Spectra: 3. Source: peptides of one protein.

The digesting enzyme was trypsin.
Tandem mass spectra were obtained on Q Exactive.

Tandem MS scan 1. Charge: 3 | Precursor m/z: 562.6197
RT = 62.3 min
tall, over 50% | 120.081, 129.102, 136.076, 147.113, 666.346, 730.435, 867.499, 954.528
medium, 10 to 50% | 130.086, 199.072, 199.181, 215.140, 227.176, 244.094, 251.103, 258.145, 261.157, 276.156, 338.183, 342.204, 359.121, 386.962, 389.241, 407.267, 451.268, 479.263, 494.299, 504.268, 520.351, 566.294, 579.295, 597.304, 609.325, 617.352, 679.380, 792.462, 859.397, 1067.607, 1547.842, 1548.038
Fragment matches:
- 147.11: y1 +K
- 276.16: y2 +E
- 389.24: y3 +I
- 504.27: y4 +D
- 617.35: y5 +I
- 730.44: y6 +L
- 867.50: y7 +H
- 954.53: y8 +S
- 1067.61: y9 +L
- 129.10: y1-H2O
- 130.09: y1-NH3
- 258.15: y2-H2O
- 199.07: b2-CH4SO
- 338.18: internal-LSH
- 342.20: internal-LID
- 359.12: internal-DNE
- 451.27: internal-ILSH
- 479.26: internal-HLID
Candidate sequences: {"M(+15.99)DNEILSHLIDIEK": "very strong"}

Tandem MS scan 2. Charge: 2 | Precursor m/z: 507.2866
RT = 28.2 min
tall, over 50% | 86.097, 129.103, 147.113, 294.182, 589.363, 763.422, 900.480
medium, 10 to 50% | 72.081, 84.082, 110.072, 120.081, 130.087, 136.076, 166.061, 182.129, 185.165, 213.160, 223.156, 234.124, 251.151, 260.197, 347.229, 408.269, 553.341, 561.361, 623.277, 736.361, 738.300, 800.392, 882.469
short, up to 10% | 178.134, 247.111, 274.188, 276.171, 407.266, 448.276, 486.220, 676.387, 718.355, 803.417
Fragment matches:
- 147.11: y1 +K
- 260.20: y2 +L
- 347.23: y3 +S
- 448.28: y4 +T
- 561.36: y5 +L
- 676.39: y6 +D
- 763.42: y7 +S
- 900.48: y8 +H
- 251.15: b2 +IH
- 129.10: y1-H2O
- 130.09: y1-NH3
- 882.47: y8-H2O
- 736.36: b7-H2O
- 223.16: a2
- 84.08: imm(K-NH3)
- 86.10: imm(L/I)
- 110.07: imm(H)
Candidate sequences: {"IHSDLTSLK": "very strong"}

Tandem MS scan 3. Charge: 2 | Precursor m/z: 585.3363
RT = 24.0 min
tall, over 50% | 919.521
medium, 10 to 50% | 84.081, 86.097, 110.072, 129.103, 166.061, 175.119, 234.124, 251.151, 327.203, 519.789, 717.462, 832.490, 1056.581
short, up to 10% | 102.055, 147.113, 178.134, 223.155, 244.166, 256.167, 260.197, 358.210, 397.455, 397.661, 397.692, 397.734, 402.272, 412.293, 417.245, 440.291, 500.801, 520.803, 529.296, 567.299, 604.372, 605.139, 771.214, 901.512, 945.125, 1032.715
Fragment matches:
- 175.12: y1 +R
- 717.46: y6
- 832.49: y7 +D
- 919.52: y8 +S
- 1056.58: y9 +H
- 251.15: b2 +IH
- 901.51: y8-H2O
- 519.79: y9-H2O 2+
- 223.16: a2
- 84.08: imm(K-NH3)
- 86.10: imm(L/I)
- 110.07: imm(H)
Candidate sequences: {"IHSDLTSLKR": "very strong"}

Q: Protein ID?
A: ATPase (FUT82_06450, A0A0B7GTE2, Treponema phagedenis).

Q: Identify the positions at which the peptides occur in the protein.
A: MDNEILSHLIDIEK (1-14), IHSDLTSLK (75-83), IHSDLTSLKR (75-84).

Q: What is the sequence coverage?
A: The sequence coverage is 24 of 99 residues, equal to 24%.